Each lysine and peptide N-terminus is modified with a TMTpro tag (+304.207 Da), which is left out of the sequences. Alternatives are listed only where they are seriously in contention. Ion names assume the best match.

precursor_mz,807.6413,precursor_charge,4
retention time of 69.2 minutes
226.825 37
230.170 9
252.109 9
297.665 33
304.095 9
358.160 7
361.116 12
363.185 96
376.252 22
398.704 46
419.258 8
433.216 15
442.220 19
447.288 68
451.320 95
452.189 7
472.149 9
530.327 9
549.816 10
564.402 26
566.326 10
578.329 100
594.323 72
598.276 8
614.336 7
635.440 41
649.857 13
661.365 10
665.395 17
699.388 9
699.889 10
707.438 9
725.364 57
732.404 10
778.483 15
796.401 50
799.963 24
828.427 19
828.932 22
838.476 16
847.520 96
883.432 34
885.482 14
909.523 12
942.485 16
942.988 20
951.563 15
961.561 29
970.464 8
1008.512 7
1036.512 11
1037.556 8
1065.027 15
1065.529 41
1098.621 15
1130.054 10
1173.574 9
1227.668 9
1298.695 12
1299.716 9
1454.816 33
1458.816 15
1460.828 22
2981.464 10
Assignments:
- y5, 847.52
- y1, 451.32
- b3, 594.32
- b2, 447.29
- b4, 725.36
- b5, 796.40
- y3, 635.44
- b6, 883.43
- y6, 961.56
- y2, 564.40
- y12^2+ 13C, 828.93
- b1, 376.25
- y14^2+ 13C, 942.99
- y12^2+, 828.43
- y14^2+, 942.49
- y17^2+, 1065.03
- y7, 1098.62
- y9^2+, 649.86
- y9, 1298.70
- internal GGMD, 361.12
- y16^2+, 1036.51
- b4-CH4SO, 661.37
- b5-CH4SO, 732.40
- y10^2+ 13C, 699.89
- y7^2+, 549.82
- a3, 566.33
- y8, 1227.67
- internal HN, 252.11
- internal GMD, 304.10
- y10^2+, 699.39
- b3-CH4SO, 530.33
- b7, 970.46
- internal AEHN, 452.19
- y8^2+, 614.34
- internal DIE, 358.16
Peptide call: AAM[+15.9949]MASSEGGMDIEEVAEHNPDAIK, probability 70%; alternatively AAMM[+15.9949]ASSEGGMDIEEVAEHNPDAIK, probability 25%
Source protein: Succinate--CoA ligase [ADP-forming] subunit beta (sucC, Q6MGW1)
Location: 121-145
Species: Bdellovibrio bacteriovorus
Measured neutral mass: 3226.536 Da
Likely also present: NFVLMQQK [z=2] - b3 665.40, y3 707.44, b4 778.48, y4 838.48, b5 909.52, y5 951.56

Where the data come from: The biological material was derived from Bdellovibrio bacteriovorus HD100. Sample conditions: strain: HD100 and K-12 MG1655; material: cell pellet; genotype: wild type; medium: Ca/HEPES buffer. The proteins underwent trypsin digestion. MS instrument: Orbitrap Fusion Lumos.